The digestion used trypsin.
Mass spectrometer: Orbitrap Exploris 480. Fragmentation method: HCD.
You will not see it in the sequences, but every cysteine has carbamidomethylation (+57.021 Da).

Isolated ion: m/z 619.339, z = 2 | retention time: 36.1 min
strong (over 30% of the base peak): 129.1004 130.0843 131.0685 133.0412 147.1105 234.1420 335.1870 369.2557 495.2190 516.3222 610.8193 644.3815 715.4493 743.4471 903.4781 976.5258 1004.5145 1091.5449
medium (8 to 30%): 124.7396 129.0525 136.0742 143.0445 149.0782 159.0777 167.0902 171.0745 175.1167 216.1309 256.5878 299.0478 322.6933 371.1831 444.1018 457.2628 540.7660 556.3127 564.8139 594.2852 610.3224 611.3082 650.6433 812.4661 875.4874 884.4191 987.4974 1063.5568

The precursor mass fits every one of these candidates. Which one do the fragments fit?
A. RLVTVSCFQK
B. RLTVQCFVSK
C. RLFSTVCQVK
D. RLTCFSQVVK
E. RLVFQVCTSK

E
Matched b and y ions per candidate: 3 for A, 3 for B, 2 for C, 2 for D and 12 for E.

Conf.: high
Peaks accounted for: 147.1105 y(1) +K, 234.1420 y(2) +S, 335.1870 y(3) +T, 495.2190 y(4) +C, 594.2852 y(5) +V, 369.2557 b(3) +RLV, 516.3222 b(4) +F, 644.3815 b(5) +Q, 322.6933 b(5)(2+), 743.4471 b(6) +V, 903.4781 b(7) +C, 1004.5145 b(8) +T, 1091.5449 b(9) +S, 129.1004 y(1)-H2O, 130.0843 y(1)-NH3, 216.1309 y(2)-H2O, 1063.5568 y(9)-H2O, 987.4974 b(8)-NH3, 715.4493 a(6), 976.5258 a(8), 610.3224 precursor-H2O(2+), 610.8193 precursor-NH3(2+), 133.0412 immonium C(cam)